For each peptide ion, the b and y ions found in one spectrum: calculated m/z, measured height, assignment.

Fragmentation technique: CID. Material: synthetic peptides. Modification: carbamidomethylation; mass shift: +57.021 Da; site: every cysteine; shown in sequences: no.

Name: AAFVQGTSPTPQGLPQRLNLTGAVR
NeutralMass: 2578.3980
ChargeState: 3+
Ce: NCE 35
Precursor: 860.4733
mz: [290.1499,389.2183,500.3065,517.2769,574.2984,612.8622,616.3777,675.3461,697.9150,730.4206,762.3781,810.4706,843.5047,909.5209,953.0369,960.4785,982.5211,1003.5607,1032.0714,1096.1007,1145.6349,1337.8011,1355.6954]
int: [5,7,2,6,2,23,2,4,5,1,8,16,4,96,50,2,1,26,100,62,6,1,3]
annotation: ["b3","b4","y9^2","b5","b6","y11^2","y6","b7","y13^2","y7","b8","y15^2","y8","y17^2","y18^2","b10","b19^2","y19^2","y20^2","y21^2","y22^2","y12","b14"]

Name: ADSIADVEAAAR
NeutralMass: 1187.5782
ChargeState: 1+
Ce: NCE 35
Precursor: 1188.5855
mz: [388.2303,517.2729,616.3413,731.3682,915.4894,1002.5214]
int: [6,1,36,2,1,100]
annotation: ["y4","y5","y6","y7","y9","y10"]

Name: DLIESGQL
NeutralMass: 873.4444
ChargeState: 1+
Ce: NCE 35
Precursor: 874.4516
mz: [260.1605,342.2024,404.2140,471.2449,533.2566,558.2770,615.2985,646.3406,743.3570,759.4247]
int: [1,7,13,19,32,25,21,17,100,2]
annotation: ["y2","b3","y4","b4","y5","b5","b6","y6","b7","y7"]

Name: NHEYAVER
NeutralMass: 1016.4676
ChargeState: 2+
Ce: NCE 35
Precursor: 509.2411
mz: [175.1190,252.1091,304.1616,357.6639,381.1517,383.6901,403.2299,422.1852,452.2196,474.2671,544.2150,615.2521,637.3304,714.3206,766.3730,843.3632]
int: [7,45,5,1,22,3,6,2,69,18,4,4,66,14,100,7]
annotation: ["y1","b2","y2","b6^2","b3","y6^2","y3","b7^2","y7^2","y4","b4","b5","y5","b6","y6","b7"]

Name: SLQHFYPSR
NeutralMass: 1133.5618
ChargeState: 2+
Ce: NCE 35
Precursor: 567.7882
mz: [175.1190,201.1234,262.1510,307.1583,329.1819,359.2037,403.7008,466.2408,467.7301,522.2671,524.2722,613.3093,669.3355,776.3726,806.3944,934.4530,960.4574]
int: [3,5,2,1,4,55,60,27,16,81,9,46,89,40,100,16,3]
annotation: ["y1","b2","y2","b5^2","b3","y3","y6^2","b4","y7^2","y4","y8^2","b5","y5","b6","y6","y7","b8"]

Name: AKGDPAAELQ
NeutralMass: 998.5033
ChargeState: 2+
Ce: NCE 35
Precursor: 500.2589
mz: [147.0764,200.1394,257.1608,260.1605,370.6823,372.1878,389.2031,427.2243,460.2402,464.7404,469.2405,531.2773,540.2776,611.3148,628.3301,740.3574,743.3570,800.3785,853.4414]
int: [14,5,1,35,4,48,12,20,15,3,10,4,18,42,48,69,2,10,100]
annotation: ["y1","b2","b3","y2","b8^2","b4","y3","b9^2","y4","y9^2","b5","y5","b6","b7","y6","b8","y7","y8","b9"]

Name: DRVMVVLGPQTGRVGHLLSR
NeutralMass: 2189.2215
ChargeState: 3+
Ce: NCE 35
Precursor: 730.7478
mz: [488.3191,502.2442,601.3126,625.3780,660.8784,682.3995,689.3891,700.3810,705.3878,745.9312,781.4679,783.4327,795.4653,813.4651,844.9996,851.9621,870.4866,908.5042,910.5198,960.0540,965.0462,994.5905,1008.5622]
int: [7,7,7,7,13,27,40,27,27,27,20,20,47,20,27,33,27,13,60,100,13,7,13]
annotation: ["y4","b4","b5","y5","y12^2","y6","y13^2","b6","b13^2","y14^2","y7","b15^2","y15^2","b7","y16^2","b16^2","b8","b17^2","y17^2","y18^2","b18^2","y9","b19^2"]

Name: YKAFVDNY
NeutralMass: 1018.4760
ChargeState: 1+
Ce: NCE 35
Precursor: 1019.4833
mz: [292.1656,363.2027,411.1510,510.2195,609.3395,657.2878,724.3665,728.3250,838.4094,856.4199]
int: [3,5,6,30,77,19,100,19,67,26]
annotation: ["b2","b3","y3","y4","b5","y5","b6","y6","b7","y7"]

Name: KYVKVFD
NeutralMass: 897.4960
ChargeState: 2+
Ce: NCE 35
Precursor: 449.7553
mz: [134.0448,281.1132,292.1656,304.1761,380.1816,383.2365,385.7078,391.2340,508.2766,519.3289,607.3450,618.3973,765.4658,770.4083]
int: [1,22,6,1,4,33,2,14,12,8,46,14,3,100]
annotation: ["y1","y2","b2","y5^2","y3","b6^2","y6^2","b3","y4","b4","y5","b5","b6","y6"]

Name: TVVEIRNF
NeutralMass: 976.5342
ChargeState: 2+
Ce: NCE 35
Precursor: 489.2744
mz: [166.0863,201.1234,280.1292,300.1918,389.2163,406.7349,429.2344,436.2303,542.3184,549.3143,678.3569,698.4196,777.4254,812.4625]
int: [2,38,4,10,28,4,9,14,7,17,28,7,100,4]
annotation: ["y1","b2","y2","b3","y6^2","b7^2","b4","y3","b5","y4","y5","b6","y6","b7"]

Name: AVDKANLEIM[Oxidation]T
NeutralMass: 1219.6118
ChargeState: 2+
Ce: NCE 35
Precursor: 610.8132
mz: [267.1009,286.1397,380.1850,414.2347,477.7664,485.2718,509.2276,525.7604,551.2841,575.2946,599.3148,622.3116,712.3988,736.3546,807.3917,841.4414,954.5255,1050.5135,1101.5609]
int: [34,2,41,7,7,14,36,5,100,4,20,11,68,9,4,59,66,9,2]
annotation: ["y2","b3","y3","b4","b9^2","b5","y4","y9^2","b10^2","y10^2","b6","y5","b7","y6","y7","b8","b9","y9","b10"]